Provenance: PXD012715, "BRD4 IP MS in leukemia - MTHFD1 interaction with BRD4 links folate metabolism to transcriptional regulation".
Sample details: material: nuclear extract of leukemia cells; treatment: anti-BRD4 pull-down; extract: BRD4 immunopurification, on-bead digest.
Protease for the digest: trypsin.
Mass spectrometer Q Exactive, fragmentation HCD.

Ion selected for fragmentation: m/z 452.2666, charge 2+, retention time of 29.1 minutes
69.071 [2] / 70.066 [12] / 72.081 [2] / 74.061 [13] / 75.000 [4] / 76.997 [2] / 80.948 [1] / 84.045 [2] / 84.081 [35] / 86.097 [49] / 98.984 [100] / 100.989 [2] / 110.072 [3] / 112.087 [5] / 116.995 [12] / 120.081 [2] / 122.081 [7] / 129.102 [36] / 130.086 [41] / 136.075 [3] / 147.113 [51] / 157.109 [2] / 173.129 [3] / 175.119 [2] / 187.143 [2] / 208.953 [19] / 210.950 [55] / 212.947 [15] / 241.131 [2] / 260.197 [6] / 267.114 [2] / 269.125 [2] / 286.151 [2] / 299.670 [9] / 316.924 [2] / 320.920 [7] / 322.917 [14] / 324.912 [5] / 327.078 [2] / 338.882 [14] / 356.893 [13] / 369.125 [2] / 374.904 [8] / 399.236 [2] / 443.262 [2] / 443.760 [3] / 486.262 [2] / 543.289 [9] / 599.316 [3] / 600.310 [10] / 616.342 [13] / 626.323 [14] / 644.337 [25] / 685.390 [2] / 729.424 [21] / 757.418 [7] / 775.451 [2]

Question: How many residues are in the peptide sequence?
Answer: Residue count: 8.

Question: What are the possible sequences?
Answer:
1) RELSGTIK 0.99

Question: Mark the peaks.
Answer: {"immonium T": 74.06, "immonium E-H2O": 84.05, "immonium K-NH3": 84.08, "immonium L/I": 86.10, "immonium R-NH3": 112.09, "y1-H2O": 129.10, "y1-NH3": 130.09, "y1": 147.11, "y2": 260.20, "b2-NH3": 269.13, "b2": 286.15, "b3": 399.24, "parent-H2O^2": 443.26, "b4": 486.26, "b5": 543.29, "a6": 616.34, "b6-H2O": 626.32, "b6": 644.34, "a7": 729.42, "b7": 757.42}

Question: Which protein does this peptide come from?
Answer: Large ribosomal subunit protein uL11 (RPL12, P30050), residues 123 to 130.

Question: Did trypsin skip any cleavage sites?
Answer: The sequence shows 1: after R1.

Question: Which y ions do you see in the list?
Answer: y1 and y2.